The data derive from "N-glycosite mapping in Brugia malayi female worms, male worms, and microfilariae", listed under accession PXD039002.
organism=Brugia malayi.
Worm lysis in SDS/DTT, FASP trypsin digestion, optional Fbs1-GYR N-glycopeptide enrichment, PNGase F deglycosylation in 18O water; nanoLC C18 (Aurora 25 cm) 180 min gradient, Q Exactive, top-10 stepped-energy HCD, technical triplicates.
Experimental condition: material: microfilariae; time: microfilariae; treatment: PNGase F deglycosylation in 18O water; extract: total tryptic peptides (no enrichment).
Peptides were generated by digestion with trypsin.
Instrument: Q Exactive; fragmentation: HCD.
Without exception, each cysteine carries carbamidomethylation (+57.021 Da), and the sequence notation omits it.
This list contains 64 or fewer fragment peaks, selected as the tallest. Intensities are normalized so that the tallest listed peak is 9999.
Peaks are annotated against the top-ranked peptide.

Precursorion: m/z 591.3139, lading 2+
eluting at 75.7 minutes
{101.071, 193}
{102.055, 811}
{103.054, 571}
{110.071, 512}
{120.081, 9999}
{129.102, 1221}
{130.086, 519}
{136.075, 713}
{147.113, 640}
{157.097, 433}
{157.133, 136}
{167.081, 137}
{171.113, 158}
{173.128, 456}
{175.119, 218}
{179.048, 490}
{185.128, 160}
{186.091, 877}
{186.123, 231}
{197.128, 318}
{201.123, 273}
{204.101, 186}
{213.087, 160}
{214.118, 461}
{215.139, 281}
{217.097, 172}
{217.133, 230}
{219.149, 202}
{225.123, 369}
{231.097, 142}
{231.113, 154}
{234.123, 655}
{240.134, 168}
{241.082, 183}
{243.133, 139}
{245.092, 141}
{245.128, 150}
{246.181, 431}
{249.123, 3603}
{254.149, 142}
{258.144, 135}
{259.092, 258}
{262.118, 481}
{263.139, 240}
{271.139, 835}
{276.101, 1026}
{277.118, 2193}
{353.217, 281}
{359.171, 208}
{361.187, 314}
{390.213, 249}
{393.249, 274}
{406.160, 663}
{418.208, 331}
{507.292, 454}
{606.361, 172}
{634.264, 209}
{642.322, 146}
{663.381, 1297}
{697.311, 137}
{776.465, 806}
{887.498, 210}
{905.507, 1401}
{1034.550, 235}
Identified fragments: 120.081 (F immonium), 249.123 (a2), 277.118 (b2), 905.507 (y8), 663.381 (y6), 129.102 (y1-18), 271.139 (internal GVN), 102.055 (E immonium), 776.465 (y7), 406.160 (b3), 234.123 (internal NF-28), 147.113 (y1), 130.086 (y1-17), 262.118 (internal NF), 214.118 (internal VN), 507.292 (y4), 157.097 (internal GV), 246.181 (y2), 225.123 (internal EL-18), 418.208 (internal GVNF), 361.187 (internal VNF), 215.139 (internal EL-28), 393.249 (y3), 259.092 (internal EE), 1034.550 (y9), 186.123 (internal VN-28), 887.498 (y8-18), 241.082 (internal EE-18), 606.361 (y5), 171.113 (internal LG), 231.097 (internal EE-28), 243.133 (internal EL)
Best match: FEELGVNFVK (99%)
Mass error: +0.4 ppm
Intensity explained: 76%
Bond coverage: 9 of 9
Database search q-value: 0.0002
Source protein: Lactoylglutathione lyase (Bm9083, A0A0K0JY22)
Residues: 221-230
Stretches of unproven order: none